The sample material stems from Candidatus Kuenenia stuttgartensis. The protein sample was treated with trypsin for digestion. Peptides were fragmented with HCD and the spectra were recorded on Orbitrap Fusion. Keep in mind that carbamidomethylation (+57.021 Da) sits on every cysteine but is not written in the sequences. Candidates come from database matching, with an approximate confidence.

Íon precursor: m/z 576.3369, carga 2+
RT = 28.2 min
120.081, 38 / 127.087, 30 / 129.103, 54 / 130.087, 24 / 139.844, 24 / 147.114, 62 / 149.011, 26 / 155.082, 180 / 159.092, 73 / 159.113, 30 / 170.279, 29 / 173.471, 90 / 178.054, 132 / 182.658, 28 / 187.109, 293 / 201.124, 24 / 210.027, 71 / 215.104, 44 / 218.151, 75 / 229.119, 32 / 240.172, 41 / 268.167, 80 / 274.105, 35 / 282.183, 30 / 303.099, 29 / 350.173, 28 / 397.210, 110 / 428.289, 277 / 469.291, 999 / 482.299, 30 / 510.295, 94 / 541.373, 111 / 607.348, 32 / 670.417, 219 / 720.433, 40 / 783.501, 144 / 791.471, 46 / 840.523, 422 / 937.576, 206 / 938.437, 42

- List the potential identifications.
  DVPGIELPLAK
Chance of being right: 99%

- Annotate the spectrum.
  - y1, 147.114
- y2, 218.151
- y4, 428.289
- y5, 541.373
- y6, 670.417
- y7, 783.501
- y8, 840.523
- y9, 937.576
- y9²⁺, 469.291
- b2, 215.104
- y1-H2O, 129.103
- y1-NH3, 130.087
- y2-NH3, 201.124
- a2, 187.109
- internal PG-CO, 127.087
- internal PG, 155.082
- internal PGI, 268.167
- internal PLA, 282.183
- internal PGIE, 397.210
- internal PGIEL, 510.295
- internal PGIELP, 607.348